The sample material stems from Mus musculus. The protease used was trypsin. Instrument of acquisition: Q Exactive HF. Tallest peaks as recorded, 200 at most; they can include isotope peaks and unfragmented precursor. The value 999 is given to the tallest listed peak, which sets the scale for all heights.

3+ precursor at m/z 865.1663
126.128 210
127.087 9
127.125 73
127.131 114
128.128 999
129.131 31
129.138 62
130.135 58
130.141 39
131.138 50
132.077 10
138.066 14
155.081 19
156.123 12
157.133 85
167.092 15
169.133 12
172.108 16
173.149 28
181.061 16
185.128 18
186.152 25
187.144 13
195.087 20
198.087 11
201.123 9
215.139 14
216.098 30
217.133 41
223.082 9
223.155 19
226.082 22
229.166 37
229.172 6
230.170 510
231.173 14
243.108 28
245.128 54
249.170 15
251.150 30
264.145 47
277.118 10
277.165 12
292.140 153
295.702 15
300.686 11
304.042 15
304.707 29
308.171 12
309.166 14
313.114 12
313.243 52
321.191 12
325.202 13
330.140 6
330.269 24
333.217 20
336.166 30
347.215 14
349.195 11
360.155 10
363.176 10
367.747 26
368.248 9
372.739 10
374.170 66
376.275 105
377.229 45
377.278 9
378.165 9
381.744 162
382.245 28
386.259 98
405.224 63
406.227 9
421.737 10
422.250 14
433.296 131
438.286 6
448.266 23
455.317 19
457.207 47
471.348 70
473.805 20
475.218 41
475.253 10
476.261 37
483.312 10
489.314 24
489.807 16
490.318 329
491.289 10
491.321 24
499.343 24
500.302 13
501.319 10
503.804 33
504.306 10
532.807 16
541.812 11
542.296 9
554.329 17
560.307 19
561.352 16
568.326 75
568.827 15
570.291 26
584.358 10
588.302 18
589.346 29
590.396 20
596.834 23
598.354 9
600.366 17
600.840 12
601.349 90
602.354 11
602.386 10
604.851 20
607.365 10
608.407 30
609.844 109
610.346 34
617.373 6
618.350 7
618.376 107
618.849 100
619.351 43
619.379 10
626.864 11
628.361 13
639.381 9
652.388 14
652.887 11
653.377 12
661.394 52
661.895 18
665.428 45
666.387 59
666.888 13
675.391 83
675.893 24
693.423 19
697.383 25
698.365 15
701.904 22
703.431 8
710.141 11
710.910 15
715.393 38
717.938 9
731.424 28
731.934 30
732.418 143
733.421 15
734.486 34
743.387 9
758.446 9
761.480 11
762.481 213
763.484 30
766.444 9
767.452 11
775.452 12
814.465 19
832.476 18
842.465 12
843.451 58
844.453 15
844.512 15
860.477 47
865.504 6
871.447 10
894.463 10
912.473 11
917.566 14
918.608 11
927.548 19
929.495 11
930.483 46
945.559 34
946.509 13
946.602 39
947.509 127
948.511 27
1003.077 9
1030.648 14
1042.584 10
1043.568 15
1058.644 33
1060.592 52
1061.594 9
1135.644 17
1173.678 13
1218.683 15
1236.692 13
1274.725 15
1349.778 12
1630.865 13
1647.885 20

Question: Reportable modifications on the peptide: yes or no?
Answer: Yes, the following: a TMT 6/10/11-plex tag on K7 and a TMT 6/10/11-plex tag on K20.

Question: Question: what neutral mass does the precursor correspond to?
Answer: Multiplying (m/z − 1.00728) by 3 gives a neutral mass of 2592.477 Da.

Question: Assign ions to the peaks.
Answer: y1 (376.275) | y2 (433.296) | y3 (490.318) | y4 (618.376) | y5 (732.418) | y6 (860.477) | y7 (947.509) | y8 (1060.592) | y9 (1173.678) | y10 (1274.725) | y13 (1647.885) | y14++ (1003.077) | b2 (185.128) | b5 (476.261) | b6 (589.346) | b7 (946.602) | b7++ (473.805) | b11++ (710.910) | b12++ (767.452) | y4-H2O (600.366) | y4-NH3 (601.349) | y5-NH3 (715.393) | y6-NH3 (843.451) | y7-H2O (929.495) | y7-NH3 (930.483) | y8-H2O (1042.584) | y8-NH3 (1043.568) | y13-NH3 (1630.865) | b4-H2O (321.191) | b11-H2O++ (701.904) | b12-H2O++ (758.446) | a2 (157.133) | a5 (448.266) | a6 (561.352) | a7 (918.608) | int. QGG (243.108) | int. PGH (292.140) | int. GHL (308.171) | int. SQN (330.140) | int. FET-H2O (360.155) | int. PFE (374.170) | int. FET (378.165) | int. LPGH (405.224) | int. PFET (475.218) | int. PFETL (588.302) | int. K(+229.16)PF (602.386) | int. HLK(+229.16) (608.407) | int. GHLK(+229.16) (665.428) | int. K(+229.16)PFE (731.424) | int. PGHLK(+229.16) (762.481) | tag ion (230.170) | reporter ion (126.128) | reporter ion (127.125) | reporter ion (127.131) | reporter ion (128.128) | reporter ion (129.131) | reporter ion (129.138) | reporter ion (130.135) | reporter ion (130.141) | reporter ion (131.138) | tag ion M+1 (231.173) | y1 M+1 (377.278) | int. LPGH M+1 (406.227) | y3 M+1 (491.321) | y4-NH3 M+1 (602.354) | y4 M+1 (619.379) | y5 M+1 (733.421) | int. PGHLK(+229.16) M+1 (763.484) | y6-NH3 M+1 (844.453) | y7 M+1 (948.511) | y8 M+1 (1061.594)

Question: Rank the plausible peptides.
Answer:
1. ALPGHLK(+229.16)PFETLLSQNQGGK(+229.16), 0.99